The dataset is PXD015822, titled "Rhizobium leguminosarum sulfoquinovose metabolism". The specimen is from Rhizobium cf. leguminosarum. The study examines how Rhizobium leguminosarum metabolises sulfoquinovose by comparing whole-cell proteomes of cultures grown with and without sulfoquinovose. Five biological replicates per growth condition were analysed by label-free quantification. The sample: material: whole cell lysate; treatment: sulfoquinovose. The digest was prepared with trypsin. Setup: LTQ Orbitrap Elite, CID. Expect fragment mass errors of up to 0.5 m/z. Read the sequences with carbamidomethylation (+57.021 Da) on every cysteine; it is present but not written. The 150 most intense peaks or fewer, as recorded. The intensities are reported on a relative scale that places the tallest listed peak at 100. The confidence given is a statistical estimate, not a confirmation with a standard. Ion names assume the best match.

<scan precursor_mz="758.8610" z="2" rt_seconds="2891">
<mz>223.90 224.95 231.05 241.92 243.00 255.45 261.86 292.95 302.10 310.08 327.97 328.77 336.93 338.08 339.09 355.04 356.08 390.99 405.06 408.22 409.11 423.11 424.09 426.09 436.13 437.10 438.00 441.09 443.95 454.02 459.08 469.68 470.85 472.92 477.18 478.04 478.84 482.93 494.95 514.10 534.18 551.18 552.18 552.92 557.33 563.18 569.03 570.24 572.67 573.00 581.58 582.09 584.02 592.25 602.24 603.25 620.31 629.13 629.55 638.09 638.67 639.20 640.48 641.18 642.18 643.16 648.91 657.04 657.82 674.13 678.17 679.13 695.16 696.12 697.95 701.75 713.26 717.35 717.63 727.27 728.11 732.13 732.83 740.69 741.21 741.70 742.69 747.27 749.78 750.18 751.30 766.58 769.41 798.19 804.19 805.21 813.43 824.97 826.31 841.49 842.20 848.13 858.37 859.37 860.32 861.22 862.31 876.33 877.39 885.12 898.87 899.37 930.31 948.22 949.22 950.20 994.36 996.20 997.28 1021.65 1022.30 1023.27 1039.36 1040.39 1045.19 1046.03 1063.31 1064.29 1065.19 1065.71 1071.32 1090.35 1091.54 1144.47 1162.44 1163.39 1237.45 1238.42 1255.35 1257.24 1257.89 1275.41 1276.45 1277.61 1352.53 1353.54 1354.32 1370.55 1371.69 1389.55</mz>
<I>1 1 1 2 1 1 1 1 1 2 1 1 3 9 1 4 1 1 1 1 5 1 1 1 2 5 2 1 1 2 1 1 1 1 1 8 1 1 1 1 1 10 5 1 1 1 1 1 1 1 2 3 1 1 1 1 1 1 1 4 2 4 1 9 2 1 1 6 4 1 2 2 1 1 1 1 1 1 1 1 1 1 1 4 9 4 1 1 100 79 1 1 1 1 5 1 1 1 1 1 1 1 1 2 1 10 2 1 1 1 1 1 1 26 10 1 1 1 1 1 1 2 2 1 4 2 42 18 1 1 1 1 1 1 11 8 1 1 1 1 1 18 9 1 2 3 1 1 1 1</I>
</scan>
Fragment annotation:
- 338.08: b3-NH3
- 355.04: b3
- 356.08: b3 M+1
- 437.10: b4-NH3
- 438.00: b4-NH3 M+1
- 454.02: b4
- 478.04: y4
- 478.84: y4 M+1
- 551.18: b5-H2O
- 582.09: y10++
- 638.67: y11++
- 641.18: y5
- 642.18: y5 M+1
- 749.78: precursor-H2O++
- 804.19: y6
- 805.21: y6 M+1
- 861.22: y7
- 862.31: y7 M+1
- 948.22: y8
- 949.22: y8 M+1
- 1045.19: y9-H2O
- 1046.03: y9-H2O M+1
- 1063.31: y9
- 1064.29: y9 M+1
- 1162.44: y10
- 1163.39: y10 M+1
- 1275.41: y11
- 1276.45: y11 M+1
- 1353.54: b12-NH3
Sequence: QILVDSGYYSEDK
Match confidence: confident
PTMs: none | Chemical formula: C67H101N15O25 | Bonds covered: 8 of 12 | Observed mass: 1515.707 Da | Stretches of unproven order: Q1-I2, S10-K13